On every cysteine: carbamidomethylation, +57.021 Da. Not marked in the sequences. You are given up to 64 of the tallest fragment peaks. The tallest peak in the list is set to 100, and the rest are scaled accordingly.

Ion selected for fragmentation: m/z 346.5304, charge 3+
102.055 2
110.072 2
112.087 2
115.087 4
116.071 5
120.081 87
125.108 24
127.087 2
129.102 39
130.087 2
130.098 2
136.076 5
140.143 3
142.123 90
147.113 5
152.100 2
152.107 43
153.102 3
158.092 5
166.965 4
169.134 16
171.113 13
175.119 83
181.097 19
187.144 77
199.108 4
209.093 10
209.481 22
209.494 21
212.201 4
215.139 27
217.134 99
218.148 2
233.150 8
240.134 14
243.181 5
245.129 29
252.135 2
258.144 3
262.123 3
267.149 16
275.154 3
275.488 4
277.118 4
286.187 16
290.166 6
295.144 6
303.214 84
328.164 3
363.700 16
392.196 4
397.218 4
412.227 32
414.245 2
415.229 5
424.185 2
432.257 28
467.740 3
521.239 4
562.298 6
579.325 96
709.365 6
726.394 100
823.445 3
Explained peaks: immonium E at 102.055, immonium R-NH3 at 112.087, immonium F at 120.081, y1-NH3 at 158.092, int(TP-CO) at 171.113, y1 at 175.119, int(TP-H2O) at 181.097, a2 at 187.144, int(TP) at 199.108, b2 at 215.139, int(PF-CO) at 217.134, int(EK-H2O) at 240.134, int(PF) at 245.129, int(EK) at 258.144, int(FF-CO) at 267.149, y6+++ at 275.154, int(FE) at 277.118, y2-NH3 at 286.187, y4++ at 290.166, int(FF) at 295.144, y2 at 303.214, y5++ at 363.700, int(PFF) at 392.196, y6++ at 412.227, y3-H2O at 414.245, y3-NH3 at 415.229, int(FFE) at 424.185, y3 at 432.257, int(PFFE) at 521.239, y4-NH3 at 562.298, y4 at 579.325, y5-NH3 at 709.365, y5 at 726.394, y6 at 823.445
Ranked matches:
1) LTPFFEKR 99%
Mods: none
Chemical formula: C50H76N12O12
Calculated monoisotopic mass: 1036.5706 Da
Share of listed intensity explained: 72%
Backbone bonds with an ion: 6 of 7
Measured neutral mass: 1036.569 Da
Order not shown by the fragments: L1-T2

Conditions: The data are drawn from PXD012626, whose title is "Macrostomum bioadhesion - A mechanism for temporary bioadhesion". organism=Macrostomum lignano. Sample conditions: strain: DV1. Digestion of the proteins employed trypsin. Note that the data were acquired on Q Exactive with HCD fragmentation.